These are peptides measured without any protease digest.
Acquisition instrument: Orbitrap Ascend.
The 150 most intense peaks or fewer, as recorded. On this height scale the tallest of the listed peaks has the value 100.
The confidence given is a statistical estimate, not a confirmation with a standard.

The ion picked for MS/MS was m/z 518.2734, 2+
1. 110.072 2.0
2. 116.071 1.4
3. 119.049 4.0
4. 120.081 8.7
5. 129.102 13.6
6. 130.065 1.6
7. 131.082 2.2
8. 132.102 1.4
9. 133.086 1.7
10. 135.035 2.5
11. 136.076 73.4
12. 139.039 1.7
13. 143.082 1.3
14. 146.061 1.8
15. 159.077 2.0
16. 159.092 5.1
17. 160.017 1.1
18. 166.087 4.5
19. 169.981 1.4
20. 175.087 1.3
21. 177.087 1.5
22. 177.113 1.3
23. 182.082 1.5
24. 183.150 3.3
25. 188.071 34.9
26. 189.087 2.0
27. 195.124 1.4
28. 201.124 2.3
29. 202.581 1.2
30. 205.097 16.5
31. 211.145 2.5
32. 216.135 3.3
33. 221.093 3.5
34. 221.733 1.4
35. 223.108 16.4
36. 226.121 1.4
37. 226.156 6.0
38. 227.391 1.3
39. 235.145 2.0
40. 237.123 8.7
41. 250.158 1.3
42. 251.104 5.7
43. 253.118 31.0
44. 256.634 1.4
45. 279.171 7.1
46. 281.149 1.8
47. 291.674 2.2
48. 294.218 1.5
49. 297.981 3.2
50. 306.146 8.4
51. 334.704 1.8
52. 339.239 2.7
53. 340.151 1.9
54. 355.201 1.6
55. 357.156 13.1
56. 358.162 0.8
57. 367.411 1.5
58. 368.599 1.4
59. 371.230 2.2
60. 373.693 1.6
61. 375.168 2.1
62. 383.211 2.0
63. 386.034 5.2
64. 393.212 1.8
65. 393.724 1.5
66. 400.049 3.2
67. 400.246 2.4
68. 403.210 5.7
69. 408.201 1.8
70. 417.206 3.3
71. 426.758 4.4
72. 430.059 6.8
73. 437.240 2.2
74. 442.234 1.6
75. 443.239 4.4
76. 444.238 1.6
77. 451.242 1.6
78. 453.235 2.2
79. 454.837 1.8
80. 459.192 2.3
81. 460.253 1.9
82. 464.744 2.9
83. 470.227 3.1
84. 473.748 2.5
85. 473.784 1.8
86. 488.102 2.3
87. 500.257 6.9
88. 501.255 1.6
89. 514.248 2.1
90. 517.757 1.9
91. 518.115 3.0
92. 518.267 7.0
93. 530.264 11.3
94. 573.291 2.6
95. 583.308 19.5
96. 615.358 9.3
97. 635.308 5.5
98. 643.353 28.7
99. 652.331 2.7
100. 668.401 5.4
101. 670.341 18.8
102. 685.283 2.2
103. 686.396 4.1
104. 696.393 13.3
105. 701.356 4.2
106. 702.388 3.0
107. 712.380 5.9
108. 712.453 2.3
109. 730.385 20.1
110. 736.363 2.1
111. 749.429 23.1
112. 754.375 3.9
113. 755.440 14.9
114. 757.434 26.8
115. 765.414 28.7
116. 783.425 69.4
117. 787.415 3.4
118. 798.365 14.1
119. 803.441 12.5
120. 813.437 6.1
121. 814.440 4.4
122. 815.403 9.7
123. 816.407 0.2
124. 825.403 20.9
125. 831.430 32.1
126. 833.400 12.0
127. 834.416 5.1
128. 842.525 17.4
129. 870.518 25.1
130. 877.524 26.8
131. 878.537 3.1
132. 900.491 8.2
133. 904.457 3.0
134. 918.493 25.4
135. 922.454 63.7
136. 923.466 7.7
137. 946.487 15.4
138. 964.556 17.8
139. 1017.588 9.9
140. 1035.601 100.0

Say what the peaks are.
y2 +YA at 253.12, y3 +S at 340.15, y4 +I at 453.24, y7 +KED at 825.40, y8 +P at 922.45, b2 +LP at 211.15, b3 +K at 339.24, b5 +ED at 583.31, b6 +I at 696.39, b7 +S at 783.43, b8 +Y at 946.49, b8 2+ at 473.75, b7-H2O at 765.41, b7-H2O 2+ at 383.21, b8-H2O 2+ at 464.74, a2 at 183.15, a6 at 668.40, a8 at 918.49, int EDI at 358.16, int PKED at 470.23, int PKEDIS at 670.34, imm. Y at 136.08

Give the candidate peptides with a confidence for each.
1) LPKEDISYA (0.99)